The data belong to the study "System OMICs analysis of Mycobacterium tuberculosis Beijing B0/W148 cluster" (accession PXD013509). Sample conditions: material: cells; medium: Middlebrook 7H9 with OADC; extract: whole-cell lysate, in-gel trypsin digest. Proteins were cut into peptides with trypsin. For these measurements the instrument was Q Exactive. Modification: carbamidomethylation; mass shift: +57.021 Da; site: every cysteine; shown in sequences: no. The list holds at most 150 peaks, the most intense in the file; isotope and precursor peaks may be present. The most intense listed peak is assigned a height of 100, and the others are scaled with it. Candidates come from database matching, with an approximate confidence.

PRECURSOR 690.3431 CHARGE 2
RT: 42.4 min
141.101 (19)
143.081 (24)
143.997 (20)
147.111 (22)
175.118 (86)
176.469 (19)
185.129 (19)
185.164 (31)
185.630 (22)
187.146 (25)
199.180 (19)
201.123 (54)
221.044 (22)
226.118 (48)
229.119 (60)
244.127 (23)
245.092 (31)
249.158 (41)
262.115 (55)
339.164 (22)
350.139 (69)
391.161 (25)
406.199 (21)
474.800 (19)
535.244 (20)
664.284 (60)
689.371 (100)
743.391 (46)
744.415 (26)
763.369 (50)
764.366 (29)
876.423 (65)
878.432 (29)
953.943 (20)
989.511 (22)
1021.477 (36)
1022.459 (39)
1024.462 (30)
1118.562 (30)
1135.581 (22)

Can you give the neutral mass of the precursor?
From (m/z − 1.00728) × 2 we get 1378.672 Da.

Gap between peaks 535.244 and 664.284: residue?
The gap equals 129.040 and corresponds to glutamate (E), which has a residue mass of 129.043.

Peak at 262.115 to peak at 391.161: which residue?
Gap: 129.046 | Match: glutamate (E) | Residue mass: 129.043

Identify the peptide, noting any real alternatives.
FNELLVEQ[Deamidated]GSSR (confidence 0.98)

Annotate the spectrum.
175.118: y1, 245.092: b2-17, 262.115: b2, 391.161: b3, 406.199: y4, 535.244: y5, 664.284: y6, 763.369: y7, 764.366: y7 13C, 876.423: y8, 989.511: y9, 1118.562: y10

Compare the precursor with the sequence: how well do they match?
Theoretical m/z 690.3437; mass error -0.9 ppm.

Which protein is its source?
Trigger factor (tig, P9WG55), residues 325 to 336.